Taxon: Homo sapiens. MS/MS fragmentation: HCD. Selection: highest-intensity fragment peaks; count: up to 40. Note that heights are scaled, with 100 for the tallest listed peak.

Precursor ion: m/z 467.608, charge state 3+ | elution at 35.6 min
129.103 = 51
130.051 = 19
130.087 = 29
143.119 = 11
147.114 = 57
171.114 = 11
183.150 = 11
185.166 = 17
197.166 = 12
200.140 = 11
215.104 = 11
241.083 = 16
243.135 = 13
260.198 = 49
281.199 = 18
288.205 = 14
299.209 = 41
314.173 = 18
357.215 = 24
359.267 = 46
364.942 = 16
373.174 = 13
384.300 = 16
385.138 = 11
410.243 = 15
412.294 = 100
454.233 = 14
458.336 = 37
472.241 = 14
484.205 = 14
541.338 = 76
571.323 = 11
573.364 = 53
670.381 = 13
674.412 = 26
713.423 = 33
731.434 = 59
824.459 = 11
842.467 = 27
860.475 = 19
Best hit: KAVLEEGTDVVIK, probability 99%
Mods: none
Calculated mass: 1399.7922 Da
From protein: Isoleucine--tRNA ligase, mitochondrial (IARS2, Q9NSE4)
Position in protein: 433-445
Observed mass: 1399.802 Da
Order not fixed by the main ion series: K1-A2
Annotated peaks: y1 at 147.114 | y2 at 260.198 | y3 at 359.267 | y4 at 458.336 | y5 at 573.364 | y6 at 674.412 | y7 at 731.434 | y8 at 860.475 | b2 at 200.140 | b3 at 299.209 | b4 at 412.294 | b5 at 541.338 | b6 at 670.381 | b9 2+ at 472.241 | y1-H2O at 129.103 | y1-NH3 at 130.087 | y7-H2O at 713.423 | y7-H2O 2+ at 357.215 | y8-H2O at 842.467 | b3-H2O at 281.199 | a4 at 384.300 | AV-CO internal at 143.119 | AV internal at 171.114 | DV internal at 215.104 | LE internal at 243.135 | DVV internal at 314.173 | GTDV internal at 373.174